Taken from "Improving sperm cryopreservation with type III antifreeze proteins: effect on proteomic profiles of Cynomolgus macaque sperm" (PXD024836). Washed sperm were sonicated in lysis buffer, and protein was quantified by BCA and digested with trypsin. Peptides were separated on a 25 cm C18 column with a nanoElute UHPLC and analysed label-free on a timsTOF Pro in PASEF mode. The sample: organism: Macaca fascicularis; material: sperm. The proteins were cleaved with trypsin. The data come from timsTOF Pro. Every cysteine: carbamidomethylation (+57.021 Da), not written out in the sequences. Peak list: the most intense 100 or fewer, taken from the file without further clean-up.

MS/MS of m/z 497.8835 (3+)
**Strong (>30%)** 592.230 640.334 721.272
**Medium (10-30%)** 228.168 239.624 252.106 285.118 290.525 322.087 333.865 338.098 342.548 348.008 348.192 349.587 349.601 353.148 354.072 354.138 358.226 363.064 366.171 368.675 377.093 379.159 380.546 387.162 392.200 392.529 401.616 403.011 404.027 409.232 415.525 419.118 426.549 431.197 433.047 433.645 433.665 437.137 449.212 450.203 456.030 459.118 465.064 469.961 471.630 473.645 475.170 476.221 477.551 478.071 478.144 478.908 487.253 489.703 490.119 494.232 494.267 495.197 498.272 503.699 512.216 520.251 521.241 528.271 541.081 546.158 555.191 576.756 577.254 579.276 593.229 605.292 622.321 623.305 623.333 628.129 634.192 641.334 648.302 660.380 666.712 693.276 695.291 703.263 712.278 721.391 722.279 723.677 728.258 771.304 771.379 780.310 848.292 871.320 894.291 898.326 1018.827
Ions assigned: 640.33: y5; 771.38: y6 +M; 576.76: y9++ +HDE; 592.23: b5; 721.27: b6 +E; 494.27: y4-NH3; 622.32: y5-H2O; 623.31: y5-NH3; 703.26: b6-H2O; 693.28: a6; 494.23: int(ENHL); 577.25: y9++ M+1; 593.23: b5 M+1; 641.33: y5 M+1; 722.28: b6 M+1
Candidate: [Gln->pyro-Glu]-QDIHDEMENHLK [highly likely, 90%]
Share of listed intensity explained: 26%
Backbone bonds with an ion: 4 of 11
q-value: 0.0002